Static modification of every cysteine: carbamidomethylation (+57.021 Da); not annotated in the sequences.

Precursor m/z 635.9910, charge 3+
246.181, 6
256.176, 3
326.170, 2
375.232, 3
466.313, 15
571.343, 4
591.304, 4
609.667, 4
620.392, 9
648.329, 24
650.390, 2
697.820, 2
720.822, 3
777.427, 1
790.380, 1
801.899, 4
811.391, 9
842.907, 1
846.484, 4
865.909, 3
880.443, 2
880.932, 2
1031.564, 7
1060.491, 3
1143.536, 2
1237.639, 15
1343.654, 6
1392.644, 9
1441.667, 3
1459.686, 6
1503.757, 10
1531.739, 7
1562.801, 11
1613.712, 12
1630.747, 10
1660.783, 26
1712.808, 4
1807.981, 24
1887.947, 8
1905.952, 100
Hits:
- RVPLPGPEGQHS[Phospho]PVEVK, 0.99
Modifications: phosphorylation on S12 | Mass error: +0.1 ppm | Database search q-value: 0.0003 | From protein: Caskin-1-like (LOC113072583, A0A6P6MXM5) | Protein positions: 1181-1197 | Neutral mass: 1904.951 Da
Peak identities: 246.18 [y2], 256.18 [b2], 326.17 [internal-PVE], 466.31 [b4], 571.34 [y5], 620.39 [b6], 720.82 [y13++], 777.43 [y7-H3PO4], 846.48 [b8], 1031.56 [b10], 1060.49 [y9], 1237.64 [b12-H3PO4], 1531.74 [b14], 1562.80 [b15-H3PO4], 1660.78 [b15], 1905.95 [p]

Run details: Species: Carassius carassius. Sample details: material: brain; extract: phosphopeptides (TiO2 enrichment). The peptides result from digestion with trypsin. Instrument = Q Exactive.